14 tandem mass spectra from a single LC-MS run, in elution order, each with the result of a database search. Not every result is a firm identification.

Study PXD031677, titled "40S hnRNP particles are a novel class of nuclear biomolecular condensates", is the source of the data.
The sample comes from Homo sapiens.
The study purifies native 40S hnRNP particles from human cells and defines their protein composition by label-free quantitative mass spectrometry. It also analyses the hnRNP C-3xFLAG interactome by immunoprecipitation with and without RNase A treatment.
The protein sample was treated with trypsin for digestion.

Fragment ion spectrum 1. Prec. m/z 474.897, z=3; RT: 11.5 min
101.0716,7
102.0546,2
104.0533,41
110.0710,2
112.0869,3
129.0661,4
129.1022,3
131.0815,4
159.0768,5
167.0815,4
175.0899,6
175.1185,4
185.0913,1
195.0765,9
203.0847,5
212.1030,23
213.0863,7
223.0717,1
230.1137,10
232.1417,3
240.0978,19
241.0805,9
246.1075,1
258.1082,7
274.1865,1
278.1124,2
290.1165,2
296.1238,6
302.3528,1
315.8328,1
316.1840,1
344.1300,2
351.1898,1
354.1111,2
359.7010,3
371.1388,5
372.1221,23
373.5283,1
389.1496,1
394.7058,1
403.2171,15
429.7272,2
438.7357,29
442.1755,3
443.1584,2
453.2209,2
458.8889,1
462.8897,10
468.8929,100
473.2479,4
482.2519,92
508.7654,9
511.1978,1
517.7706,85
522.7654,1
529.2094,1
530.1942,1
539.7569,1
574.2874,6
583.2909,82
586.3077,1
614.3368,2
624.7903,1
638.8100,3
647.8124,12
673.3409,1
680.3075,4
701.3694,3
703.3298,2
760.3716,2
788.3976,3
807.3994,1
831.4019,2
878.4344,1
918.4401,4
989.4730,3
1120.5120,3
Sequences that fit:
* QEMASASSSQR(+28.03)GR, probable
Measured neutral mass: 1421.669 Da
Annotation: 468.8929 is prec-H2O³⁺, 482.2519 is y_9²⁺, 517.7706 is y_10²⁺, 583.2909 is y_11²⁺, 104.0533 is imm. M, 438.7357 is y_8²⁺, 372.1221 is b_3-NH3, 240.0978 is b_2-H2O, 403.2171 is y_7²⁺, 647.8124 is y_12²⁺, 230.1137 is a_2, 241.0805 is b_2-NH3, 508.7654 is y_10-H2O²⁺, 258.1082 is b_2, 101.0716 is a_1, 175.0899 is internal MA-CO, 574.2874 is y_11-H2O²⁺, 159.0768 is internal AS, 203.0847 is internal MA, 371.1388 is b_3-H2O, 473.2479 is y_9-H2O²⁺, 131.0815 is internal AS-CO, 175.1185 is y_1, 788.3976 is y_7-NH3, 359.7010 is y_6²⁺, 701.3694 is y_6-NH3, 442.1755 is b_4-H2O, 232.1417 is y_2, 112.0869 is imm. R-NH3, 638.8100 is y_12-H2O²⁺, 614.3368 is y_5-NH3, 443.1584 is b_4-NH3, 102.0546 is imm. E, 429.7272 is y_8-H2O²⁺, 290.1165 is internal MAS, 389.1496 is b_3, 316.1840 is y_5²⁺, 529.2094 is b_5-H2O, 351.1898 is y_6-NH3²⁺, 624.7903 is b_12²⁺, 394.7058 is y_7-NH3²⁺, 530.1942 is b_5-NH3, 246.1075 is internal SAS

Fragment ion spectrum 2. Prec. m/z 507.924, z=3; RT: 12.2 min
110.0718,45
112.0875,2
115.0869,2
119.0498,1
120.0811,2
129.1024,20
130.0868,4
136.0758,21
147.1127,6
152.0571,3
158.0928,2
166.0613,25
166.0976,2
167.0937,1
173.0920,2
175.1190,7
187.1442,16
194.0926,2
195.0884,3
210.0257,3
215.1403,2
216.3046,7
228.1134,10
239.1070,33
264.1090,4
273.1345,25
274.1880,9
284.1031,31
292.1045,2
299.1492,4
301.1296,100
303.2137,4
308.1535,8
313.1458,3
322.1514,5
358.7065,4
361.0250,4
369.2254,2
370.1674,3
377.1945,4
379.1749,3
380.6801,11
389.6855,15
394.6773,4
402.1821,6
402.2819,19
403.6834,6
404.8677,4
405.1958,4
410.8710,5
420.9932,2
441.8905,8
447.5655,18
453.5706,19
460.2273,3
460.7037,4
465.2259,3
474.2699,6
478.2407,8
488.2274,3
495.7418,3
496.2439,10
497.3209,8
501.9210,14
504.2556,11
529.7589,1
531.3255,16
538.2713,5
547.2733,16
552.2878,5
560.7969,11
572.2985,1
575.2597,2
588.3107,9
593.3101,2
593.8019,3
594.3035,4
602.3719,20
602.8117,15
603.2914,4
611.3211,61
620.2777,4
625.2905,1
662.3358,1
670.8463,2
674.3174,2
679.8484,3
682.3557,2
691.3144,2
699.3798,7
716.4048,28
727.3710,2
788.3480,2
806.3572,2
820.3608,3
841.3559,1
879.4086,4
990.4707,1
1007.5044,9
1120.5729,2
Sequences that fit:
* YHTIN(-17.03)GHNAEVRK, likely
Measured neutral mass: 1520.750 Da
Annotation: 301.1296 is b_2, 611.3211 is y_11²⁺, 110.0718 is imm. H, 716.4048 is y_6, 273.1345 is a_2, 136.0758 is imm. Y, 129.1024 is y_1-H2O, 402.2819 is y_3, 453.5706 is y_12³⁺, 187.1442 is internal TI-CO, 531.3255 is y_4, 602.8117 is y_11-NH3²⁺, 501.9210 is prec-H2O³⁺, 560.7969 is y_10²⁺, 504.2556 is y_9²⁺, 1007.5044 is y_9, 699.3798 is y_6-NH3, 402.1821 is b_3, 403.6834 is b_7²⁺, 147.1127 is y_1, 552.2878 is y_10-NH3²⁺, 303.2137 is y_2, 130.0868 is y_1-NH3, 394.6773 is b_7-H2O²⁺, 460.7037 is b_8²⁺, 358.7065 is y_6²⁺, 495.7418 is y_9-NH3²⁺, 679.8484 is y_12²⁺, 195.0884 is internal GH, 215.1403 is internal TI, 670.8463 is y_12-H2O²⁺, 788.3480 is b_7-H2O, 112.0875 is imm. R-NH3, 806.3572 is b_7, 292.1045 is internal N(-17.03)GH, 990.4707 is y_9-NH3, 167.0937 is internal GH-CO

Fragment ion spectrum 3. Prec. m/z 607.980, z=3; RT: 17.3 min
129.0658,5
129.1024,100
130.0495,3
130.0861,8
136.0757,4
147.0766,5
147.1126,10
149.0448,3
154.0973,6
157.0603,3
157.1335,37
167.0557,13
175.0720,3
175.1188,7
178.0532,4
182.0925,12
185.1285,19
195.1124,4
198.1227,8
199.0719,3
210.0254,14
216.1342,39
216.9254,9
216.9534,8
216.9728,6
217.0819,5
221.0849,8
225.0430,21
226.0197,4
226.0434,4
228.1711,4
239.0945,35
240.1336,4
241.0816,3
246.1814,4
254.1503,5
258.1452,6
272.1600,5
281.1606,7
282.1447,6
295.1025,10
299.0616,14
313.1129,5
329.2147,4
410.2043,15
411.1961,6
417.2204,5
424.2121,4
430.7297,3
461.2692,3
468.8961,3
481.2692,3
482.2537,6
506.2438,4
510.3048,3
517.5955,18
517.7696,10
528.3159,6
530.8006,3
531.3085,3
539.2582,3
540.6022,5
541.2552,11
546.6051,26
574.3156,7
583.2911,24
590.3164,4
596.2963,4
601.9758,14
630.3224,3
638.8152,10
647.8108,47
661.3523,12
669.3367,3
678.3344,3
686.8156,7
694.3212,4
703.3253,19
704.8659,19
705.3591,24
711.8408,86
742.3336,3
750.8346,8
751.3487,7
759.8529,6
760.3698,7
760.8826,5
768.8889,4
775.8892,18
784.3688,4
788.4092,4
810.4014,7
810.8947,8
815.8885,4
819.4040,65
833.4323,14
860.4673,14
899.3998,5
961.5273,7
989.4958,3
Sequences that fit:
* ALSKQEMASASSSQR(+28.03)GR, probable
Measured neutral mass: 1820.918 Da
Annotation: 711.8408 is y_13²⁺, 819.4040 is y_15²⁺, 647.8108 is y_12²⁺, 157.1335 is a_2, 546.6051 is y_15³⁺, 583.2911 is y_11²⁺, 703.3253 is y_13-NH3²⁺, 185.1285 is b_2, 517.5955 is y_14³⁺, 775.8892 is y_14²⁺, 601.9758 is prec-H2O³⁺, 517.7696 is y_10²⁺, 638.8152 is y_12-H2O²⁺, 810.8947 is y_15-NH3²⁺, 810.4014 is y_15-H2O²⁺, 175.1188 is y_1, 482.2537 is y_9²⁺, 528.3159 is b_5, 254.1503 is b_3-H2O, 272.1600 is b_3, 815.8885 is b_16-NH3²⁺, 510.3048 is b_5-H2O

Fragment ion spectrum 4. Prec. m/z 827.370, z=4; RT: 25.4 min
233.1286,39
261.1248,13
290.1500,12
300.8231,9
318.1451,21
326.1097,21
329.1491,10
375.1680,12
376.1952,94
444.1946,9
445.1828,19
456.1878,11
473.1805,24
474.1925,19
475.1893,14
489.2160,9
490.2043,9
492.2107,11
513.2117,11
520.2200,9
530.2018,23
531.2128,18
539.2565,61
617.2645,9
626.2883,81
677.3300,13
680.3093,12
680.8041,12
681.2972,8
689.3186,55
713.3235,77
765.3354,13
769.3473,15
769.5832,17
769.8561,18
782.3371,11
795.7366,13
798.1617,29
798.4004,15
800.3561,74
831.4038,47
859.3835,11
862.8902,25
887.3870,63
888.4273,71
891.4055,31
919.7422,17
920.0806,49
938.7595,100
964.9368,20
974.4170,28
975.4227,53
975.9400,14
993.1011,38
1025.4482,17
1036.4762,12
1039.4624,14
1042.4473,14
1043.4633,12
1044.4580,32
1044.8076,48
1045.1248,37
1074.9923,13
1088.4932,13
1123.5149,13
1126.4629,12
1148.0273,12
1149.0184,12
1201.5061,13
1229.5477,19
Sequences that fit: no confident match
Measured neutral mass: 3305.451 Da

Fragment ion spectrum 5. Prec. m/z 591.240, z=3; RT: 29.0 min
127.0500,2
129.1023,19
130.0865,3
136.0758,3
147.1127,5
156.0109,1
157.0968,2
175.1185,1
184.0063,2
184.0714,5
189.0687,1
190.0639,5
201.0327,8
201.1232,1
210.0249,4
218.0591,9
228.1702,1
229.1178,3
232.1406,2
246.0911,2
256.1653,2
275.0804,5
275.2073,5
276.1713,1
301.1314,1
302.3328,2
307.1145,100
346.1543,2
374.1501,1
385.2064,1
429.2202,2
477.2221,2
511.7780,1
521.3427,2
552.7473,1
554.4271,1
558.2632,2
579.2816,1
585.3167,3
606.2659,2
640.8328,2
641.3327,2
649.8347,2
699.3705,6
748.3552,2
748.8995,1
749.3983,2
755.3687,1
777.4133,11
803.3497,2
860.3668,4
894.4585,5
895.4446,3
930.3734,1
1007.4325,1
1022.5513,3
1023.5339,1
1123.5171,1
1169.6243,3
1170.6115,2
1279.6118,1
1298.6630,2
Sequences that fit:
* MGGMEGPFGGGM(+57.02)ENMGR, unlikely
* MGGM(+57.02)EGPFGGGMENMGR, unlikely
Measured neutral mass: 1770.698 Da
Annotation, taking the likeliest candidate: 346.1543 is y_3-NH3, 606.2659 is y_5, 477.2221 is y_4, 246.0911 is b_3, 232.1406 is y_2, 189.0687 is b_2, 175.1185 is y_1

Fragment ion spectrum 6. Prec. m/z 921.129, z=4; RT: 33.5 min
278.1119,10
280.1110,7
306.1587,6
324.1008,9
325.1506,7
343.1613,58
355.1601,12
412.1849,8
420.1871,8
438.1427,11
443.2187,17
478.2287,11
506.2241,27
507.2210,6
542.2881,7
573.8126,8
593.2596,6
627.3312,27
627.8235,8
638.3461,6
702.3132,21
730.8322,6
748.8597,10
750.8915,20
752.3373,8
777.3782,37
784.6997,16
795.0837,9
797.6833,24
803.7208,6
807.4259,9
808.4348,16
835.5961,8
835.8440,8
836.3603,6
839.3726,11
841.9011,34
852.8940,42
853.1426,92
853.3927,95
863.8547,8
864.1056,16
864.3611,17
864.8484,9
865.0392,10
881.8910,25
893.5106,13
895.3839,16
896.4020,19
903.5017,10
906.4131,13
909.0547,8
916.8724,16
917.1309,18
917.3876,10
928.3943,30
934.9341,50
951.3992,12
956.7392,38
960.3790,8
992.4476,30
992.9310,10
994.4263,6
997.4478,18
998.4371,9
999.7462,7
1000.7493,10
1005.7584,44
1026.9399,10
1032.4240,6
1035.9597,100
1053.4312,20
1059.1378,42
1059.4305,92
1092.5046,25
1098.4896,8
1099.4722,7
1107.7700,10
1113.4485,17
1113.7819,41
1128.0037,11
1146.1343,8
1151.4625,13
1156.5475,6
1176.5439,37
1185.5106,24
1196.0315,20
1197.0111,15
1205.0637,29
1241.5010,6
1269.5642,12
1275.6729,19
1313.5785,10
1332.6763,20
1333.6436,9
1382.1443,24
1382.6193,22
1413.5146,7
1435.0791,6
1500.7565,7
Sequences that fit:
* DLNYC(+57.02)FSGMSDHR(+0.98)YGDGGSTFQSTTGHC(+57.02)VHMR, possible
* DLNYC(+57.02)FSGMSDHRYGDGGSTFQSTTGHC(+57.02)VHMR selected as M+1, unlikely
Measured neutral mass: 3680.487 Da
Annotation, taking the likeliest candidate: 853.3927 is y_15²⁺, 1059.4305 is y_28³⁺, 343.1613 is b_3, 1113.7819 is y_29³⁺, 506.2241 is b_4, 881.8910 is y_16²⁺, 1185.5106 is y_10, 702.3132 is y_5, 896.4020 is y_7, 917.1309 is prec-NH3⁴⁺ iso1, 997.4478 is y_8, 864.3611 is y_30⁴⁺ iso1, 443.2187 is y_3, 864.1056 is y_30⁴⁺, 916.8724 is prec-NH3⁴⁺, 478.2287 is a_4, 438.1427 is internal NYC(+57.02), 839.3726 is y_6, 1128.0037 is y_20²⁺, 1313.5785 is y_11, 917.3876 is prec-NH3⁴⁺ iso2, 909.0547 is y_24³⁺, 1098.4896 is y_9, 752.3373 is y_20³⁺, 835.5961 is y_29⁴⁺, 420.1871 is y_6²⁺, 835.8440 is y_29⁴⁺ iso1, 960.3790 is b_16²⁺, 325.1506 is b_3-H2O, 542.2881 is y_4, 593.2596 is y_10²⁺, 836.3603 is y_22³⁺, 306.1587 is y_2, 1435.0791 is y_26²⁺, 730.8322 is y_12²⁺

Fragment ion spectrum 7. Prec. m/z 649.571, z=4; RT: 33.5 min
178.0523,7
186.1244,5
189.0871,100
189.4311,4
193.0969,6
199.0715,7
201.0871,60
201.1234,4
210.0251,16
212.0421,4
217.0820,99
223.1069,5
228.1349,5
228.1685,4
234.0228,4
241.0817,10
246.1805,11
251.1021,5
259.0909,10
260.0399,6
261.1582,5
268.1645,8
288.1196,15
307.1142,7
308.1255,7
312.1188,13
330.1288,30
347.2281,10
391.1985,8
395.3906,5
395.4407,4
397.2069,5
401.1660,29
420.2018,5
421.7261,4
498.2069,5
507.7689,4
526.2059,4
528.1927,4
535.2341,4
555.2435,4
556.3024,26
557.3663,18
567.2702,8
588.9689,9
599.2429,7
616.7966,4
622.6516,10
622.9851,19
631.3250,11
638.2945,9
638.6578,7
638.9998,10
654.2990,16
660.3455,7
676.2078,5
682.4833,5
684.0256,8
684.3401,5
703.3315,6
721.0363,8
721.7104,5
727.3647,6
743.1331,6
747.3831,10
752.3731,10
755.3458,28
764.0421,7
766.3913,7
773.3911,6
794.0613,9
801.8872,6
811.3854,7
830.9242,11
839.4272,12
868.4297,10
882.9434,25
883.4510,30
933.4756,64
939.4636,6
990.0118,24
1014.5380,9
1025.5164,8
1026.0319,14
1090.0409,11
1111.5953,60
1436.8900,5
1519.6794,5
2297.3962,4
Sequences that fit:
* SEAEEAITSFN(-17.03)GHKPPGSSEPITVK, likely
Measured neutral mass: 2594.255 Da
Annotation: 189.0871 is a_2, 217.0820 is b_2, 933.4756 is y_18²⁺, 201.0871 is internal EA, 1111.5953 is y_11, 330.1288 is internal EAE, 883.4510 is y_17²⁺ iso1, 401.1660 is internal AEEA, 556.3024 is y_11²⁺, 882.9434 is y_17²⁺, 990.0118 is y_19²⁺, 622.9851 is y_18³⁺ iso1, 557.3663 is y_5, 288.1196 is b_3, 312.1188 is internal EAE-H2O, 839.4272 is y_16²⁺, 1090.0409 is y_21²⁺, 830.9242 is y_16-NH3²⁺, 246.1805 is y_2, 347.2281 is y_3, 259.0909 is internal EE, 241.0817 is internal EE-H2O, 622.6516 is y_18³⁺, 1014.5380 is y_10, 588.9689 is y_17³⁺, 684.0256 is y_20³⁺, 1025.5164 is y_20²⁺, 199.0715 is b_2-H2O, 660.3455 is y_19³⁺, 555.2435 is internal PPGSSE, 507.7689 is y_10²⁺, 528.1927 is b_5-H2O, 201.1234 is internal TV, 421.7261 is y_8-H2O²⁺, 228.1685 is y_2-H2O

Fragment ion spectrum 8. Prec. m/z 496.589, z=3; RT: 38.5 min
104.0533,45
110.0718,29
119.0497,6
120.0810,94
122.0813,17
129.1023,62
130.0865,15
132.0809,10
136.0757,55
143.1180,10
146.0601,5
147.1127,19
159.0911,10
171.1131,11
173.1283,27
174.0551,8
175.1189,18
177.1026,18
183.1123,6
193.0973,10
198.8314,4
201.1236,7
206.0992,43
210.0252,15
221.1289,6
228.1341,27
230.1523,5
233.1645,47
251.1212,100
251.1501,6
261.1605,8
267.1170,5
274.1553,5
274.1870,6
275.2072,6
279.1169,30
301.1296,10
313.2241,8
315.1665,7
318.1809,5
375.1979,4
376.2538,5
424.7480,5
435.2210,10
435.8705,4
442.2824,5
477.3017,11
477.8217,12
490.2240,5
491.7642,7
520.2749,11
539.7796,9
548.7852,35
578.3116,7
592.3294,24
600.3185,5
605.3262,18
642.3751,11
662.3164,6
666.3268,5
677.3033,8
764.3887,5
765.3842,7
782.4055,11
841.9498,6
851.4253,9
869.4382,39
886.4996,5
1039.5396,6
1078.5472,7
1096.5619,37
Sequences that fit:
* MFIGGLSW(+3.99)DTTKK, probable
Taxon: Homo sapiens; Measured neutral mass: 1486.745 Da
Annotation: 251.1212 is a_2, 120.0810 is imm. F, 129.1023 is y_1-H2O, 233.1645 is internal FI-CO, 104.0533 is imm. M, 869.4382 is y_7, 1096.5619 is y_10, 548.7852 is y_10²⁺, 279.1169 is b_2, 173.1283 is internal LS-CO, 228.1341 is internal IGG, 592.3294 is y_5, 147.1127 is y_1, 605.3262 is y_11²⁺, 130.0865 is y_1-NH3, 477.3017 is y_4, 782.4055 is y_6, 171.1131 is internal IG, 520.2749 is y_9²⁺, 435.2210 is y_7²⁺, 143.1180 is internal IG-CO, 159.0911 is imm. W, 851.4253 is y_7-H2O, 539.7796 is y_10-H2O²⁺, 261.1605 is internal FI, 315.1665 is internal GGLS, 201.1236 is internal LS, 491.7642 is y_8²⁺, 765.3842 is y_6-NH3, 1078.5472 is y_10-H2O, 275.2072 is y_2, 183.1123 is internal LS-H2O, 662.3164 is b_12-H2O²⁺, 1039.5396 is y_9, 318.1809 is internal FIG, 376.2538 is y_3, 764.3887 is y_6-H2O, 230.1523 is y_4-H2O²⁺

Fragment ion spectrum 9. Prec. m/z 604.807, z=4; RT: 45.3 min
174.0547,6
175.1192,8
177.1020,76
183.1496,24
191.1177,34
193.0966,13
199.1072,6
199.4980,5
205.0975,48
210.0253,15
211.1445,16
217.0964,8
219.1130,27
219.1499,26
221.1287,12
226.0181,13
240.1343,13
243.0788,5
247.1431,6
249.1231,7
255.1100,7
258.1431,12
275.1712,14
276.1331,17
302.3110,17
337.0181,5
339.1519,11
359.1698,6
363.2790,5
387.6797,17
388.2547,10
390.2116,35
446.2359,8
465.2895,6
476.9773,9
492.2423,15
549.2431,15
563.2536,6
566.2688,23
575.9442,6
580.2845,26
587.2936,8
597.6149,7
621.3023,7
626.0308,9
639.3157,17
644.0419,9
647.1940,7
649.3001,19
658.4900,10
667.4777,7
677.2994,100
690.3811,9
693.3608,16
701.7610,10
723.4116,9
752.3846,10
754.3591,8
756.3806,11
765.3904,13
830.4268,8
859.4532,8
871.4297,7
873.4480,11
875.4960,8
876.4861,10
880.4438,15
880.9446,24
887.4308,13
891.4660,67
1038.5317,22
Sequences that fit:
* DRYGGQPLFSEKFPTLW(+3.99)SGAR, probable
Taxon: Homo sapiens; Measured neutral mass: 2415.199 Da
Annotation: 677.2994 is b_6, 891.4660 is y_8, 390.2116 is y_4, 580.2845 is y_5, 1038.5317 is y_9, 649.3001 is a_6, 387.6797 is b_7²⁺, 693.3608 is y_6, 492.2423 is internal FSEK, 549.2431 is b_5, 887.4308 is b_8, 765.3904 is y_13²⁺, 339.1519 is b_6²⁺, 756.3806 is y_13-H2O²⁺, 873.4480 is y_8-H2O, 446.2359 is y_8²⁺, 175.1192 is y_1, 754.3591 is b_13-H2O²⁺, 255.1100 is b_2-NH3, 563.2536 is y_5-NH3

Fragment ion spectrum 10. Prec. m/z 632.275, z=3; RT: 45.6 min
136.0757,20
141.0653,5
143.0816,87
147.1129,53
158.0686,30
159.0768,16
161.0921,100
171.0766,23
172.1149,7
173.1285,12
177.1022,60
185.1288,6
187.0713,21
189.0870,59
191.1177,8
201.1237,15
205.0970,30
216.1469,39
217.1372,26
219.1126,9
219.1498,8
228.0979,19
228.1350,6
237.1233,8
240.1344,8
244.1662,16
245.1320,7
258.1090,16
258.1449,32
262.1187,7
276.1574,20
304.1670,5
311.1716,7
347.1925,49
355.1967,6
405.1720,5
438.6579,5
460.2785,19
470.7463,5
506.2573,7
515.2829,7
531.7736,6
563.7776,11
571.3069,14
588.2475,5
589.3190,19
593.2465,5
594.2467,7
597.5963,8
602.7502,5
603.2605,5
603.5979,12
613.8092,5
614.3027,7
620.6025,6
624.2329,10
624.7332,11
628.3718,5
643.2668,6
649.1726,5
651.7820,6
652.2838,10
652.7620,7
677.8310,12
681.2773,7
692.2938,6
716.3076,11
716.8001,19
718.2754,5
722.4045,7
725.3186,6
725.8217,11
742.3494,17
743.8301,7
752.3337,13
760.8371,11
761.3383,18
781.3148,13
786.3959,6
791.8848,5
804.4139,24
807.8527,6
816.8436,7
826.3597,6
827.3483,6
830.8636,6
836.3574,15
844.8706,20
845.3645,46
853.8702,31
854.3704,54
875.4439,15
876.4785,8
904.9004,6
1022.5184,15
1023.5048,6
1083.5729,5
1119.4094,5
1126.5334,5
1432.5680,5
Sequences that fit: no peptide assigned
Measured neutral mass: 1893.803 Da

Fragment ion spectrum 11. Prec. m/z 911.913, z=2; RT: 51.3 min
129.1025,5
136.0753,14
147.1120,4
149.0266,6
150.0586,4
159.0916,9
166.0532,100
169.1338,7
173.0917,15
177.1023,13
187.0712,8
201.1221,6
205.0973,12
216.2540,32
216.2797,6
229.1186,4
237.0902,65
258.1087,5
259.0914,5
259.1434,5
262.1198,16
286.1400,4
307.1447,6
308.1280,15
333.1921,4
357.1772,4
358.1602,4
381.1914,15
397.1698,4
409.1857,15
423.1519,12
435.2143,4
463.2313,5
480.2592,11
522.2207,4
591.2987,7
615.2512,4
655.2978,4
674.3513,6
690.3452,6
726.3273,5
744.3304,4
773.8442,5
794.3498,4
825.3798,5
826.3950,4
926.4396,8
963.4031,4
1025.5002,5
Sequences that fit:
* GFGFVTYATVEEVDAAM(+15.99), confident
Measured neutral mass: 1821.811 Da; Termini: one end was not made by the enzyme
Annotation: 166.0532 is y_1, 237.0902 is y_2, 262.1198 is b_3, 409.1857 is b_4, 308.1280 is y_3, 381.1914 is a_4, 173.0917 is y_2-CH4SO, 136.0753 is imm. Y, 177.1023 is a_2, 423.1519 is y_4, 205.0973 is b_2, 926.4396 is b_9-H2O, 187.0712 is internal DA, 591.2987 is b_6-H2O, 201.1221 is internal VT, 1025.5002 is b_10-H2O, 258.1087 is internal DAA, 825.3798 is b_8-H2O, 259.0914 is internal EE, 286.1400 is internal VDA, 358.1602 is internal VEE, 357.1772 is internal VDAA, 522.2207 is y_5, 229.1186 is internal VE

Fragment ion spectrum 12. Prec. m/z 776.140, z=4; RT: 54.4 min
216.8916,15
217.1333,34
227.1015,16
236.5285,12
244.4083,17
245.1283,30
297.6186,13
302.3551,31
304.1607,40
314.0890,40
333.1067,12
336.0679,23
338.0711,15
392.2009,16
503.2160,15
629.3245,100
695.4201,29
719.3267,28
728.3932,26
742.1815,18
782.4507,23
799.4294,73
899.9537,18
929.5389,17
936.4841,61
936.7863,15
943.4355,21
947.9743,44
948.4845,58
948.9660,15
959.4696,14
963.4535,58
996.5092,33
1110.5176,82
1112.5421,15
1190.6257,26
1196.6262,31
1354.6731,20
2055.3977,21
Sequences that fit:
* FGQKEEPFFPPPEEFVFIHAVPVEER, probable
Taxon: Homo sapiens; Measured neutral mass: 3100.531 Da; Termini: one end was not made by the enzyme
Annotation: 629.3245 is y_5, 1110.5176 is b_9, 799.4294 is y_7, 936.4841 is y_8, 963.4535 is b_8, 948.4845 is y_16²⁺ iso1, 947.9743 is y_16²⁺, 304.1607 is y_2, 217.1333 is internal PF-CO, 996.5092 is y_17²⁺, 1196.6262 is y_10, 245.1283 is internal PF, 719.3267 is b_6, 728.3932 is y_6, 227.1015 is internal EP

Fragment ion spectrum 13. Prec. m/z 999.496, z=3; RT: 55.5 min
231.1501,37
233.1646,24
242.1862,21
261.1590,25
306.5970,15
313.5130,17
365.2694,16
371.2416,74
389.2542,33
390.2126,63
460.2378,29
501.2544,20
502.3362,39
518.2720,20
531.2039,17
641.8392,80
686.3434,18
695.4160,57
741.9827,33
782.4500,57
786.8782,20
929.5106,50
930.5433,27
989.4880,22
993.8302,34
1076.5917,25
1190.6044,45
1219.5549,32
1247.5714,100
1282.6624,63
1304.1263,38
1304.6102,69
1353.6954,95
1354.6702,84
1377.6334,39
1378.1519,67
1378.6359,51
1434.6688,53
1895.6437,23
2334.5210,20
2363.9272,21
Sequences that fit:
* KLFIGGLSFETTEESLRN(+0.98)YYEQWGK, possible
* KLFIGGLSFETTEESLRNYYEQWGK selected as M+1, unlikely
Measured neutral mass: 2995.466 Da
Annotation, taking the likeliest candidate: 371.2416 is b_3-H2O, 1304.6102 is y_22²⁺, 1378.1519 is y_23²⁺, 390.2126 is y_3, 1434.6688 is y_24²⁺, 502.3362 is b_4, 1304.1263 is b_22²⁺, 993.8302 is prec-NH3³⁺, 389.2542 is b_3, 1219.5549 is y_20²⁺, 242.1862 is b_2, 518.2720 is y_4

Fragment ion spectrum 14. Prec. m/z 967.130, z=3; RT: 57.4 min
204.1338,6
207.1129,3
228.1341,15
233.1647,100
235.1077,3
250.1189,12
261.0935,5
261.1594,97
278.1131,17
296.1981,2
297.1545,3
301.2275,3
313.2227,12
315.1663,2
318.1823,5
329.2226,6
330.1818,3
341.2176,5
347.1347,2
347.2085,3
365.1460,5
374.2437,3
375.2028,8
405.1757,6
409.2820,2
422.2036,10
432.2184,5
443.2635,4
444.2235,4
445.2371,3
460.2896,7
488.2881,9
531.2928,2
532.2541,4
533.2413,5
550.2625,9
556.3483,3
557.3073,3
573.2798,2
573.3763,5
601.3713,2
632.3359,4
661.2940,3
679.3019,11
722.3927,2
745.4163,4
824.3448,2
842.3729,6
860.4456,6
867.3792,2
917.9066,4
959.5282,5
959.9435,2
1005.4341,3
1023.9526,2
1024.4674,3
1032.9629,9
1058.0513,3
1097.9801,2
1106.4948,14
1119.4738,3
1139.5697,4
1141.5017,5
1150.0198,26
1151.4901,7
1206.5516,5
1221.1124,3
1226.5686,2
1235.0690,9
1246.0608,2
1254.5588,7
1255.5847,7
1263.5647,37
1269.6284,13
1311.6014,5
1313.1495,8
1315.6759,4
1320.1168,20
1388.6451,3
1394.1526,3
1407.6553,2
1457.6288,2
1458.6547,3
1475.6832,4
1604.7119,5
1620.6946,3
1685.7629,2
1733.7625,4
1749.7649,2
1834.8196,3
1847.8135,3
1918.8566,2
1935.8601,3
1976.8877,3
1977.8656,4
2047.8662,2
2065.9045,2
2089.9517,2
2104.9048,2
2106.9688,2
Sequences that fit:
* LFIGGLSFETTEESLRNYYEQW(+31.99)GK, probable
Taxon: Homo sapiens; Measured neutral mass: 2898.368 Da
Annotation: 233.1647 is a_2, 261.1594 is b_2, 1263.5647 is y_21²⁺, 1150.0198 is y_18²⁺, 1320.1168 is y_22²⁺, 278.1131 is internal NY, 228.1341 is internal IGG, 1106.4948 is y_17²⁺, 250.1189 is internal NY-CO, 679.3019 is y_5, 422.2036 is y_3, 1032.9629 is y_16²⁺, 488.2881 is b_5, 550.2625 is y_4, 1235.0690 is y_20²⁺, 375.2028 is internal FIGG, 1254.5588 is y_21-H2O²⁺, 460.2896 is a_5, 204.1338 is y_2, 405.1757 is y_3-NH3, 842.3729 is y_6, 533.2413 is y_4-NH3, 318.1823 is internal FIG, 341.2176 is internal IGGL, 1311.6014 is y_22-NH3²⁺, 1141.5017 is y_18-NH3²⁺, 1206.5516 is y_19²⁺, 1604.7119 is y_12, 573.3763 is a_6, 1475.6832 is y_11, 532.2541 is y_4-H2O, 1733.7625 is y_13, 917.9066 is y_14²⁺, 1458.6547 is y_11-NH3, 1119.4738 is y_8, 1935.8601 is y_15, 1834.8196 is y_14, 661.2940 is y_5-H2O, 1005.4341 is y_7, 1388.6451 is y_10, 374.2437 is b_3, 207.1129 is internal SF-CO, 1024.4674 is y_16-NH3²⁺, 235.1077 is internal SF, 347.1347 is internal QW(+31.99), 1226.5686 is y_20-NH3²⁺, 867.3792 is y_13²⁺, 1918.8566 is y_15-NH3, 601.3713 is b_6, 2047.8662 is y_16-NH3, 1097.9801 is y_17-NH3²⁺, 1023.9526 is y_16-H2O²⁺, 824.3448 is y_6-H2O, 315.1663 is internal GGLS, 959.9435 is y_15-NH3²⁺